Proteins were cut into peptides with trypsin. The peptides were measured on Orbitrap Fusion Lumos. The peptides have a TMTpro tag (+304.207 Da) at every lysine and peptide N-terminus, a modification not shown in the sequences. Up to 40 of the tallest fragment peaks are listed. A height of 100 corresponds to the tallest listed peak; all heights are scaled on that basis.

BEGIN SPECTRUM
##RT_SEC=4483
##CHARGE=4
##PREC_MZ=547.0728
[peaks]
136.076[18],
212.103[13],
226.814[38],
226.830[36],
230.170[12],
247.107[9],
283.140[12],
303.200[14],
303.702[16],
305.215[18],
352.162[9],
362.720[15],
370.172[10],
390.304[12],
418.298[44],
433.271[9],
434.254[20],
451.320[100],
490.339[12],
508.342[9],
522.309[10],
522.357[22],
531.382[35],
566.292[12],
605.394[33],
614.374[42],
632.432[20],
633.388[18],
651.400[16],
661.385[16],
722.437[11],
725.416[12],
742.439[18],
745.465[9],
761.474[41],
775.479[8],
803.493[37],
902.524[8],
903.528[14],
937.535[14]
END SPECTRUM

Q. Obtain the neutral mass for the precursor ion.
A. From (m/z − 1.00728) × 4 we get 2184.262 Da.

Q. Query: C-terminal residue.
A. The residue is lysine (K).

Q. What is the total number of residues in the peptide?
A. 14 residues.

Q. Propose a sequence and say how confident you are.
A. {"ILTEPNASITVQYK": "very high, 99%"}

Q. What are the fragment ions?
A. y1 (451.32) | b1 (418.30) | y2 (614.37) | b4 (761.47) | b2 (531.38) | b3 (632.43) | intact tag (305.22) | Y immonium (136.08) | y3 (742.44) | internal PN (212.10) | a1 (390.30) | y3-NH3 (725.42) | internal PNA (283.14) | internal PNAS (370.17)
Probably co-isolated: GLTGLGLAEAK/3 at m/z 546.67, with y2 (522.36) | b4 (633.39) | y3 (651.40) | y4 (722.44) | b6 (803.49)